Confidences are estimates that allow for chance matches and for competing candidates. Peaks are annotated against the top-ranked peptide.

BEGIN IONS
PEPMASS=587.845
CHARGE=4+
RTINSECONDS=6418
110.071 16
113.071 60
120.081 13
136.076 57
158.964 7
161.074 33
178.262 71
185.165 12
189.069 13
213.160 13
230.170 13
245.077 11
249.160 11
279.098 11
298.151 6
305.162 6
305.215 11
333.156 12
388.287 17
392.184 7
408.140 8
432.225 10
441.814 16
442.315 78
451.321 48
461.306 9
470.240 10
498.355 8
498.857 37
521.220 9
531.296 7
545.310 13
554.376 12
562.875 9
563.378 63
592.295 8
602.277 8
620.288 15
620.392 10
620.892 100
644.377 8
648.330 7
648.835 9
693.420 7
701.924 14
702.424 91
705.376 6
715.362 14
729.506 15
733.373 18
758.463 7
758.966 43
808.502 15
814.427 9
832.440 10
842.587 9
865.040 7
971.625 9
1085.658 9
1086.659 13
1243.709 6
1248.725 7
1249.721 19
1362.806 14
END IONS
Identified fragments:
ion	m/z
y1 +K[TMTpro]	451.321
y2^2 +K[TMTpro]	442.315
y3^2 +I	498.857
y4^2 +E	563.378
y5^2 +D	620.892
y6^2 +Y	702.424
y7^2 +L	758.966
y8^2 +V	808.502
y9^2 +L	865.040
b2 +GM	189.069
b6	521.220
b7 +V	620.288
b8 +L	733.373
b9 +V	832.440
y4-H2O^2	554.376
y6-H2O^2	693.420
b7-H2O	602.277
b8-H2O	715.362
b9-H2O	814.427
a2	161.074
a7	592.295
a8	705.376
internal-VL-CO	185.165
internal-VL	213.160
internal-DE	245.077
internal-YD	279.098
internal-GGAF	333.156
internal-LYD	392.184
internal-YDE	408.140
F immonium	120.081
Y immonium	136.076
tag ion	305.215
Ranking:
1) GMGGAFVLVLYDEIK[TMTpro]K[TMTpro] - 99%
Molecular formula: C97[13C]14H180N20[15N]4O28S; Theoretical neutral mass: 2347.3471 Da; Matched intensity: 64%; Cleavages seen: 11 of 15; Neutral mass: 2347.351 Da

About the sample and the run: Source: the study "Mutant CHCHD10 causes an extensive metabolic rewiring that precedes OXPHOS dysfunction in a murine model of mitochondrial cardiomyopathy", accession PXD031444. The sample originates from Mus musculus. Sample conditions: material: heart. Digestion was done with trypsin. Instrument: Orbitrap Fusion Lumos; fragmentation: HCD.